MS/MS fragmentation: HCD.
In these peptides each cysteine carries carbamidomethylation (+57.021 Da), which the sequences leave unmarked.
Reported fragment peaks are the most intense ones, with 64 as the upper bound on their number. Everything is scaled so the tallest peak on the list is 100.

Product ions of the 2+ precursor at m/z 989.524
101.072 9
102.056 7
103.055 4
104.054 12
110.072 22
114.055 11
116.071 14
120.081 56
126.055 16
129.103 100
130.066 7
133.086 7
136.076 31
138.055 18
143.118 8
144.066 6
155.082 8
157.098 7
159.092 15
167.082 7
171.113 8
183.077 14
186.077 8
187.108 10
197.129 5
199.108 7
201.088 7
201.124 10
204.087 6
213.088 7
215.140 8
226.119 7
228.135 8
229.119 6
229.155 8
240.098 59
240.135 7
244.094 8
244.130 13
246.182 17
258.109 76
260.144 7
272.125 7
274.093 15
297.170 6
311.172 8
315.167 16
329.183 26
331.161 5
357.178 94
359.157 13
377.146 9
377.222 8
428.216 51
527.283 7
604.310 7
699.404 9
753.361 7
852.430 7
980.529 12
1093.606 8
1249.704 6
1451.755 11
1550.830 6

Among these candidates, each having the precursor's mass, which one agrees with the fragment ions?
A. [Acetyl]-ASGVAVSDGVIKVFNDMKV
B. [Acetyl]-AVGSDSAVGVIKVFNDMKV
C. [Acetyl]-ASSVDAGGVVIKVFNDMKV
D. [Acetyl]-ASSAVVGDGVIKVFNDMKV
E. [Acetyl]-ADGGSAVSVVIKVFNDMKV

Answer: A
Looking at matched b and y ions, we get 15 for A, 9 for B, 8 for C, 10 for D and 7 for E.

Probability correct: 99%
Assigned peaks: 104.054 imm(M); 114.055 b1; 120.081 imm(F); 129.103 internal GV-CO; 143.118 internal VA-CO; 157.098 internal GV; 171.113 internal VA; 183.077 b2-H2O; 187.108 internal VS; 201.088 b2; 226.119 internal SGV-H2O; 228.135 internal GVA; 229.155 y2-NH3; 240.098 b3-H2O; 244.130 internal SGV; 246.182 y2; 258.109 b3; 260.144 internal MK; 272.125 internal DGV; 315.167 internal SGVA; 329.183 a4; 357.178 b4; 359.157 internal VSDG; 377.146 internal FND; 377.222 y3; 428.216 b5; 527.283 b6; 753.361 y6; 852.430 y7; 980.529 y8; 1093.606 y9; 1249.704 y11; 1451.755 y13; 1550.830 y14